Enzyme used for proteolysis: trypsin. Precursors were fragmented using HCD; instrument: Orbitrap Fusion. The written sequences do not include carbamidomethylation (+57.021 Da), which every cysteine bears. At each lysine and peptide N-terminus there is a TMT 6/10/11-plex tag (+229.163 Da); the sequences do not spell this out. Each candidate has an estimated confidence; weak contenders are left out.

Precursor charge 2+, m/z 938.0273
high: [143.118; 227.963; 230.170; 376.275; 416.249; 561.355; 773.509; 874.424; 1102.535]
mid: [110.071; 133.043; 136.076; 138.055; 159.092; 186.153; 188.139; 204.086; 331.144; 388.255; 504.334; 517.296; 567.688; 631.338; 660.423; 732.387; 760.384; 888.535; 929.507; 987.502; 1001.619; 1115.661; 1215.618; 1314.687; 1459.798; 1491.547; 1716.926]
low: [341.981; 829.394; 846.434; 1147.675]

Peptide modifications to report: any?
No.

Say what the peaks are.
y1 at 376.275, y2 at 504.334, y3 at 561.355, y4 at 660.423, y5 at 773.509, y6 at 888.535, y7 at 1001.619, y8 at 1115.661, y11 at 1459.798, b1 at 416.249, b2 at 517.296, b3 at 631.338, b4 at 760.384, b5 at 874.424, b6 at 987.502, b7 at 1102.535, b8 at 1215.618, b9 at 1314.687, a1 at 388.255, a4 at 732.387, a5 at 846.434, parent-NH3(2+) at 929.507, immonium W at 159.092, intact tag at 230.170

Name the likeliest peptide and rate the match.
WTNENIDLVGQK
Estimated confidence: 0.90

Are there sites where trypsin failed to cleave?
Count: 0.

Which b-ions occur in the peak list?
b1, b2, b3, b4, b5, b6, b7, b8 and b9.

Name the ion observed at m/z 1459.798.
The peak at m/z 1459.798 is y11: the last 11 residues (TNENIDLVGQK), charge 1+.

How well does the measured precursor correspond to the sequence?
By calculation the m/z is 938.0225, which means an error of +5.2 ppm.